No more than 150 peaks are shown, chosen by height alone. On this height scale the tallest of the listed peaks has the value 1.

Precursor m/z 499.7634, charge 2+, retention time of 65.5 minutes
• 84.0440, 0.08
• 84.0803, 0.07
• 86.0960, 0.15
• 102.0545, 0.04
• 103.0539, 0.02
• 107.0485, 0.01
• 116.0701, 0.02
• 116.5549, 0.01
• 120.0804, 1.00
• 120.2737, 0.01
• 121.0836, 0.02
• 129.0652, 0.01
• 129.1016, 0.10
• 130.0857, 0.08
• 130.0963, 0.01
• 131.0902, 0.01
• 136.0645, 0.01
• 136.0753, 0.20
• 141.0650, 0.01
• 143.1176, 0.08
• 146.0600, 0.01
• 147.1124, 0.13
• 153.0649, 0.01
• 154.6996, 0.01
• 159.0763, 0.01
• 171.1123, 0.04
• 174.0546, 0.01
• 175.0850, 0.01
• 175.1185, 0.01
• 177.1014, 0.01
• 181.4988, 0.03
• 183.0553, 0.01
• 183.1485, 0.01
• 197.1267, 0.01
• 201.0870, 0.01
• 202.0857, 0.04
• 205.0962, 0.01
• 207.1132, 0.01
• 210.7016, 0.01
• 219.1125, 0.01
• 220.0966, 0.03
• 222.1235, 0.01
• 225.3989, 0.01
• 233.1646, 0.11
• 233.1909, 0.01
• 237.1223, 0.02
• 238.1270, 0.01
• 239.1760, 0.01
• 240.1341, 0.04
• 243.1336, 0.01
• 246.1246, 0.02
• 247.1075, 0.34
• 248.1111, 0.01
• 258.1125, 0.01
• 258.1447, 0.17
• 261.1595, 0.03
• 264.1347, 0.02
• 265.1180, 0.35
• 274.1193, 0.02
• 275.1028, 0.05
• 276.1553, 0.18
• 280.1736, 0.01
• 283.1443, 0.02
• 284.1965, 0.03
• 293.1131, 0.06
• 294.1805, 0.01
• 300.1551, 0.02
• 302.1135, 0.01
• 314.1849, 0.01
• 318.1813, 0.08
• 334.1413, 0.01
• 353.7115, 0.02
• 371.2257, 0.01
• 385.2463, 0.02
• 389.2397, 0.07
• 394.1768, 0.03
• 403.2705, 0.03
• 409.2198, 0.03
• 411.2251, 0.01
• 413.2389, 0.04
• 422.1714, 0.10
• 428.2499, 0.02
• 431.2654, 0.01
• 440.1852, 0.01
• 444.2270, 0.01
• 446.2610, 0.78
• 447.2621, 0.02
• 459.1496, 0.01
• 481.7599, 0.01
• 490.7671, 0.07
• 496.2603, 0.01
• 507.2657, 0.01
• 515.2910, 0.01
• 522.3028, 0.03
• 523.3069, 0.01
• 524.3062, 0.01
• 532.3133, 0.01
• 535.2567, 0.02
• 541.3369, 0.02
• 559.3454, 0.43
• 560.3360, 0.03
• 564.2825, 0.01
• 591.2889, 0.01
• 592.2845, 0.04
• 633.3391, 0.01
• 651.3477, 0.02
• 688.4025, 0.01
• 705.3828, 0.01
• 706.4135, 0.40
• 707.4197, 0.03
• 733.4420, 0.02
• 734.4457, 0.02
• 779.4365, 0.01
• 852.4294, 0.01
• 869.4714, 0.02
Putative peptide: Q(deam)YFLGLEK, confident, 99%
Mods: deamidation on Q1 | Formula: C48H71N9O14 | Matched intensity: 78% | Backbone bonds with an ion: 7 of 7 | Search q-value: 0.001
Fragment assignments: 84.0440 = immonium E-H2O, 84.0803 = immonium K-NH3, 86.0960 = immonium L/I, 102.0545 = a1+, 120.0804 = immonium F, 121.0836 = immonium F isotope, 129.1016 = y1-H2O+, 130.0857 = y1-NH3+, 131.0902 = y1-NH3+ isotope, 136.0753 = immonium Y, 143.1176 = int. LG-CO, 147.1124 = y1+, 171.1123 = int. LG, 233.1646 = int. FL-CO, 243.1336 = int. LE, 258.1447 = y2-H2O+, 261.1595 = int. FL, 265.1180 = a2+, 275.1028 = b2-H2O+, 276.1553 = y2+, 280.1736 = y5++, 284.1965 = int. LGL, 293.1131 = b2+, 300.1551 = int. GLE, 318.1813 = int. FLG, 353.7115 = y6++, 371.2257 = y3-H2O+, 389.2397 = y3+, 413.2389 = int. LGLE, 422.1714 = b3-H2O+, 428.2499 = y4-H2O+, 431.2654 = int. FLGL, 440.1852 = b3+, 446.2610 = y4+, 447.2621 = y4+ isotope, 535.2567 = b4-H2O+, 541.3369 = y5-H2O+, 559.3454 = y5+, 688.4025 = y6-H2O+, 706.4135 = y6+, 707.4197 = y6+ isotope, 869.4714 = y7+

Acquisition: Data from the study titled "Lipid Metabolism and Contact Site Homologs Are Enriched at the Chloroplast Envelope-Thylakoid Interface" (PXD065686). Sample source (organism): Lathyrus oleraceus. The sample: material: chloroplast membrane fraction; extract: sucrose gradient membrane fraction, in-gel tryptic digest. Digestion was done with trypsin. MS instrument: Orbitrap Eclipse.